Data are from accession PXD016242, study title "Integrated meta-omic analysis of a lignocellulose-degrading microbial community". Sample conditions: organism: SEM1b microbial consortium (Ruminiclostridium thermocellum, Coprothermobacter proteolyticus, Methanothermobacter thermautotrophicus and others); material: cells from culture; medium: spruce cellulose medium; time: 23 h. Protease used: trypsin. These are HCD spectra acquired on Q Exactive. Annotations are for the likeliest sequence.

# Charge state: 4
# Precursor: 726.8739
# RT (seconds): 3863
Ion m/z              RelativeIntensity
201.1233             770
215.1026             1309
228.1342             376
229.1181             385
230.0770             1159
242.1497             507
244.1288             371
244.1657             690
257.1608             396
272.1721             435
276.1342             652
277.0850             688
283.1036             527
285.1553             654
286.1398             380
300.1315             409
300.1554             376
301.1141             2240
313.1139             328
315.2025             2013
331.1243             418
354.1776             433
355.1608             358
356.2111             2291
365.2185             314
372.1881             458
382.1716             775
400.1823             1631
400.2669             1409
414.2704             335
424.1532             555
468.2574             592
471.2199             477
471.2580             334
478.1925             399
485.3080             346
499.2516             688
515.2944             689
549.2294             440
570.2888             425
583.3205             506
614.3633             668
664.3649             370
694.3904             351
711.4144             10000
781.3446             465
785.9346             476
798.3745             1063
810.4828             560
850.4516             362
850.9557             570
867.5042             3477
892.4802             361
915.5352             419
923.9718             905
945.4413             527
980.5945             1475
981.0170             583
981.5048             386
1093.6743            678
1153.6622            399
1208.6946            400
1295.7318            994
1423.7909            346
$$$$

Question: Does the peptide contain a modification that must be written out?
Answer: Yes, it bears oxidation on M12 and deamidation on Q13.

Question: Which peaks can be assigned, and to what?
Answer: 244.1657 y2 | 400.2669 y3 | 515.2944 y4 | 614.3633 y5 | 711.4144 y6 | 356.2111 y6^2+ | 810.4828 y7 | 867.5042 y8 | 980.5945 y9 | 1093.6743 y10 | 1208.6946 y11 | 1295.7318 y12 | 1423.7909 y13 | 785.9346 y14^2+ | 850.4516 y15^2+ | 923.9718 y16^2+ | 215.1026 b2 | 400.1823 b5 | 499.2516 b6 | 570.2888 b7 | 798.3745 b9 | 945.4413 b10 | 694.3904 y6-NH3 | 382.1716 b5-H2O | 781.3446 b9-NH3 | 244.1288 a3 | 372.1881 a5 | 471.2580 a6 | 201.1233 int DI-CO | 228.1342 int GAV | 229.1181 int DI | 230.0770 int DGG | 242.1497 int AVA | 276.1342 int FQ | 277.0850 int M(+15.99)Q(+0.98) | 285.1553 int VAN | 300.1315 int ANN | 301.1141 int DGGA | 313.1139 int QSD-H2O | 331.1243 int QSD | 424.1532 int M(+15.99)Q(+0.98)F | 468.2574 int PVDR | 478.1925 int FQSD | 850.9557 y15^2+ iso1

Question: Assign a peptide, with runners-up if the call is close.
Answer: VDGGAVANNFLM(+15.99)Q(+0.98)FQSDILGVPVDRPK
Match confidence: 0.90
Other possibilities: VDGGAVANNFLM(+15.99)QFQSDILGVPVDRPK via the M+1 peak (0.05)
A deamidated peptide is hard to tell from a heavier isotope of the unmodified one.